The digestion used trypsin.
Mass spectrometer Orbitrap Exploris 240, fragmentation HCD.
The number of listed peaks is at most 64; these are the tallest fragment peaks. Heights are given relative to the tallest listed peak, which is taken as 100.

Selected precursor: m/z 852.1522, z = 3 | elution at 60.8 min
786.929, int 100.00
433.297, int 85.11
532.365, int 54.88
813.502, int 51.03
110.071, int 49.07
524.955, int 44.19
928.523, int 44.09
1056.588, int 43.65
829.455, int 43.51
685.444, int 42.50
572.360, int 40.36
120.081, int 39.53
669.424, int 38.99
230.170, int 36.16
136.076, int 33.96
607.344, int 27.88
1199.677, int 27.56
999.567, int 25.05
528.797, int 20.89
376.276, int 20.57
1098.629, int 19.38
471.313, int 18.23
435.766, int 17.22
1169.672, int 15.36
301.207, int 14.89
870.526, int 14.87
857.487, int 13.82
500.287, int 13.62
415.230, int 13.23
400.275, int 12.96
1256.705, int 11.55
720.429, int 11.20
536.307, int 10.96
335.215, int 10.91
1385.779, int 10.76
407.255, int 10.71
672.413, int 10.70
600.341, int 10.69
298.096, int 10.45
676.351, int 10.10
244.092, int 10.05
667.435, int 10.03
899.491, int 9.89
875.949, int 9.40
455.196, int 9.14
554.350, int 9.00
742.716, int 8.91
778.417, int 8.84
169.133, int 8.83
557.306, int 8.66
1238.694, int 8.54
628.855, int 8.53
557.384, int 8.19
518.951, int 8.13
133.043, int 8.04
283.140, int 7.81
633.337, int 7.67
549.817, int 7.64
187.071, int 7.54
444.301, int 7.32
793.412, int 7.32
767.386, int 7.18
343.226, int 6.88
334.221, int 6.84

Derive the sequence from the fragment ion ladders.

The 3+ precursor at m/z 852.1522 corresponds to a neutral mass of 2553.435 Da.

The y series is read from the C-terminus and starts from water plus a proton (19.018):
y1 376.276: +357.258 = K(+229.16)
y2 433.297: +57.021 = G
y3 532.365: +99.068 = V
y4 669.424: +137.059 = H
y5 829.455: +160.031 = C(+57.02)
y6 928.523: +99.068 = V
y8 1098.629: +170.106 = a gap (could be A + V, or G + L/I, in either order)
y9 1199.677: +101.048 = T
y11 1385.779: +186.102 = a gap (could be S + V, in either order)
Remainder from the last y ion to MH+: 1168.66 = an open gap

b series (read from the N-terminus; start 1.007, a proton):
b1 301.207: +300.200 = A with the terminal +229.16
b2 400.275: +99.068 = V
b3 471.313: +71.038 = A
b4 572.360: +101.047 = T
b5 685.444: +113.084 = L/I
b6 813.502: +128.058 = Q
b7 870.526: +57.024 = G
b8 999.567: +129.041 = E
b9 1056.588: +57.021 = G
b10 1169.672: +113.084 = L/I
b11 1256.705: +87.033 = S

The complement of y 1199.677 lies 99.07 from b 1256.705: V

Together the steps give [+229.1629]-AVATLQGEGLSVT<170.106>VC[+57.0215]HVGK[+229.1629], with each open stretch written as its mass. Read L as L or I.

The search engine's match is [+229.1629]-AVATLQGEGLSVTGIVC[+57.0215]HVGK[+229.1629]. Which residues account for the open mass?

The gap of 170.106 is GI, calculated 170.106.
The whole peptide comes to 2553.435 Da, against 2553.435 measured.

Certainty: confident
Ions assigned: {"433.297": "y2+", "532.365": "y3+", "813.502": "b6+", "110.071": "imm(H)", "928.523": "y6+", "1056.588": "b9+", "829.455": "y5+", "685.444": "b5+", "572.360": "b4+", "669.424": "y4+", "230.170": "cleaved tag", "1199.677": "y9+", "999.567": "b8+", "376.276": "y1+", "1098.629": "y8+", "471.313": "b3+", "1169.672": "b10+", "301.207": "b1+", "870.526": "b7+", "415.230": "y5++", "400.275": "b2+", "1256.705": "b11+", "335.215": "y4++", "1385.779": "y11+", "600.341": "y9++", "298.096": "internal C[+57.0215]H", "244.092": "internal GEG", "667.435": "b5-H2O+", "554.350": "b4-H2O+", "1238.694": "b11-H2O+", "133.043": "imm(C(cam))", "549.817": "y8++", "187.071": "internal GE"}